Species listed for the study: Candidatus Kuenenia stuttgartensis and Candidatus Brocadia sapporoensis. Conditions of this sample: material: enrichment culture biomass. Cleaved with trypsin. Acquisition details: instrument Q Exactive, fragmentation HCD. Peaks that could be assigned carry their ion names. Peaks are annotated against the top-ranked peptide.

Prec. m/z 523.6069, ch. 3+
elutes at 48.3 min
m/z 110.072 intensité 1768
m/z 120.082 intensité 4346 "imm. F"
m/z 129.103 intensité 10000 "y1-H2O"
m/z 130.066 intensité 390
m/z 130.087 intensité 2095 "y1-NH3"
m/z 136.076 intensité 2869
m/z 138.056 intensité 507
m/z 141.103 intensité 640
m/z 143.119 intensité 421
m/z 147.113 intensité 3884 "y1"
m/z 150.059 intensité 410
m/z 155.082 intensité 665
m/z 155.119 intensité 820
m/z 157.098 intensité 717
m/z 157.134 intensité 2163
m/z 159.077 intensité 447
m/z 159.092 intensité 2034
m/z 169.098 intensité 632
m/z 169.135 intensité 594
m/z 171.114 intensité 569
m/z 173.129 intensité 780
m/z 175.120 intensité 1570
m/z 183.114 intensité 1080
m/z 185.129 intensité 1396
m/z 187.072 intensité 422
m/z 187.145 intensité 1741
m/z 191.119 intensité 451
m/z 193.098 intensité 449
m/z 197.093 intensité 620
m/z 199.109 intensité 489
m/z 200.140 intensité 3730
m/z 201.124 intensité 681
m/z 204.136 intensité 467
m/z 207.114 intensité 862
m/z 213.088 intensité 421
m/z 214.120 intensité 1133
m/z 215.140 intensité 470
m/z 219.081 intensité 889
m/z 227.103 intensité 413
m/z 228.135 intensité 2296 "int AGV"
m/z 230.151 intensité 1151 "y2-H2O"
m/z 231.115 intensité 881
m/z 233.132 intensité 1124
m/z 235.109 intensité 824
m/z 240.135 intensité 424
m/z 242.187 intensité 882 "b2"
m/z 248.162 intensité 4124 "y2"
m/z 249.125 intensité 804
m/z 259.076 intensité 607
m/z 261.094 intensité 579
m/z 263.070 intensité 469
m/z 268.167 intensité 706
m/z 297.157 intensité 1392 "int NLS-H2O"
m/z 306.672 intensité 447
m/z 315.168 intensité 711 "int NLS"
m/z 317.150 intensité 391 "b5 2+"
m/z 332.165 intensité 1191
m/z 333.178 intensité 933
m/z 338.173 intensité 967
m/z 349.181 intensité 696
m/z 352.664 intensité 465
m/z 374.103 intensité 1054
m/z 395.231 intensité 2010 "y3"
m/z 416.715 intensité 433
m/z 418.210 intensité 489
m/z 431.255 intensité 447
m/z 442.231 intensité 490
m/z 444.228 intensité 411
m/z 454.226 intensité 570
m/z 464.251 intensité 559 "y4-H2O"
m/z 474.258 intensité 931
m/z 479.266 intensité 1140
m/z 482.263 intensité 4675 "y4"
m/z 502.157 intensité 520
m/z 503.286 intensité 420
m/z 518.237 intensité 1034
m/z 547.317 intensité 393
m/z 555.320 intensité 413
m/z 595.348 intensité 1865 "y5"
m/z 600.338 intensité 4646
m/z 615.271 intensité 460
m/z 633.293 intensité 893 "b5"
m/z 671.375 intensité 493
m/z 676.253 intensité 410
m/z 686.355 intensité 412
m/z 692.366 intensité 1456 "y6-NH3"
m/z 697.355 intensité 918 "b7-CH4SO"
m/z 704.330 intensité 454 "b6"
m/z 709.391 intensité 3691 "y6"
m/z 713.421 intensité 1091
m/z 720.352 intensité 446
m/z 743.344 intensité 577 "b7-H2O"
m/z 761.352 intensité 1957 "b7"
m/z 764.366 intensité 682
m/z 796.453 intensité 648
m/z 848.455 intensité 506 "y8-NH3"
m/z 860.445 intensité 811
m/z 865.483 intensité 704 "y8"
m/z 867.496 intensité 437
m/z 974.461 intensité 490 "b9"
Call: LKEM[Oxidation]DAGVNLSFTK (99%)
Bond coverage: 10 of 13; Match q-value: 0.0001; Protein match: Hydroxylamine oxidoreductase (hao, Q1PX48); Position in protein: 359-372; Residues the ladder does not order: L1-K2, E3-D5